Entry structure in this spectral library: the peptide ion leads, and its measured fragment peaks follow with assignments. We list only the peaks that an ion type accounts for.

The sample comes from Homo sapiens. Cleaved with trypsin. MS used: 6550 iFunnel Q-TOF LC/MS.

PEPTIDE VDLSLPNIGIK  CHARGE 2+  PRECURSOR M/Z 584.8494
129.101/8 y1-H2O
187.106/21 a2
215.102/42 b2
321.198/12 y6²⁺
328.189/9 b3
377.744/13 y7²⁺
397.207/24 b4-H2O
415.220/20 b4
430.299/6 y4
495.287/8 int PNIGI
510.292/7 b5-H2O
528.299/6 b5
607.345/17 b6-H2O
641.397/100 y6
754.479/30 y7
823.501/6 y8-H2O
841.510/22 y8
954.597/14 y9
1069.618/9 y10
Match probability: 0.99

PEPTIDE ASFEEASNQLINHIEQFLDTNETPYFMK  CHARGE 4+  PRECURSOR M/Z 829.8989
102.055/19 E immonium
120.080/100 F immonium
131.082/16 a2
147.110/17 y1
159.076/27 b2
288.133/20 b3-H2O
330.139/12 int SNQ
345.137/14 int TNE
407.192/15 a4
417.169/25 b4-H2O
425.221/19 y3
435.185/22 b4
557.246/12 y9-NH3²⁺
564.227/14 b5
588.290/21 y4
614.273/16 y10-H2O²⁺
671.303/19 y11-NH3²⁺
685.335/85 y5
786.384/33 y6
842.397/16 b15²⁺
906.425/29 b16²⁺
915.435/18 y7
1029.463/26 y8
1130.517/17 y9
1228.526/19 y10-NH3
1245.544/17 y10
1246.542/26 y10+i
1308.109/17 b23-NH3²⁺
Match probability: 0.90

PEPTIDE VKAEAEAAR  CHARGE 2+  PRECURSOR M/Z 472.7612
228.170/60 b2
281.197/19 b3-H2O
299.207/14 b3
317.196/18 y3
423.225/23 y8²⁺
499.292/13 b5
517.271/6 y5
628.304/7 y6-H2O
646.310/39 y6
700.335/11 y7-NH3
717.352/100 y7
Match probability: 0.99

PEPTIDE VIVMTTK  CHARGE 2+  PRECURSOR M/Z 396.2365
104.052/2 M immonium
185.163/42 a2
213.159/25 b2
248.159/5 y2
331.195/2 y3-H2O
349.206/2 y3
443.269/1 b4
480.248/7 y4
561.297/2 y5-H2O
562.284/2 y5-NH3
579.314/100 y5
692.393/19 y6
Match probability: 0.99